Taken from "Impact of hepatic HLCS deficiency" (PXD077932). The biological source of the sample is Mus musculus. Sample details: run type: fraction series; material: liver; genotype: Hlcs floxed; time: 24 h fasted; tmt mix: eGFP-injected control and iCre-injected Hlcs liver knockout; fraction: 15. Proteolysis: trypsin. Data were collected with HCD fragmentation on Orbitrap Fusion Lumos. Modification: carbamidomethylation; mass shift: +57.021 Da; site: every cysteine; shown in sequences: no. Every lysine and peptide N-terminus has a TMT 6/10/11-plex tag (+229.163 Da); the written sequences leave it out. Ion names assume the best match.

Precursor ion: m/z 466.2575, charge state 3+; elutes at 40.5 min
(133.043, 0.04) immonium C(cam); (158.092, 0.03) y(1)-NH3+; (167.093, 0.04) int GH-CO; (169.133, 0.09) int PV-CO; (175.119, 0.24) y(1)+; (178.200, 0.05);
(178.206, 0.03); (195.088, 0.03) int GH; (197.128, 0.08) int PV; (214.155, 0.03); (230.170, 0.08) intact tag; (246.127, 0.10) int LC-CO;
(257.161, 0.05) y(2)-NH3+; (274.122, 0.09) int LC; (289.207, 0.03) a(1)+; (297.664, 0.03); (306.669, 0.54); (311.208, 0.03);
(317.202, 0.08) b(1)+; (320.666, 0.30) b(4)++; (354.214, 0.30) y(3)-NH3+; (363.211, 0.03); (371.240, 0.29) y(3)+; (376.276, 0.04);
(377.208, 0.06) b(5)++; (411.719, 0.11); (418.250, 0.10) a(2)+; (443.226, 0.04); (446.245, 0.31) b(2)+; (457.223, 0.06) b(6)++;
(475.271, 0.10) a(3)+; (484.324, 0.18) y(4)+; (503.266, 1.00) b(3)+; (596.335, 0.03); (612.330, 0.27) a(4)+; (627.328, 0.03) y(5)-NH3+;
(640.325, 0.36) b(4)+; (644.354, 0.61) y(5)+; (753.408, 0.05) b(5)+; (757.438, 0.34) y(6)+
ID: SEGHLCLPVR
Probability: 0.99
Modified residues: only the fixed ones
Chemical formula: C57[13C]4H102N17[15N]O17S
Monoisotopic mass: 1395.7496 Da
Precursor mass error: +0.8 ppm
Taxon: Mus musculus
Order not shown by the fragments: P8-V9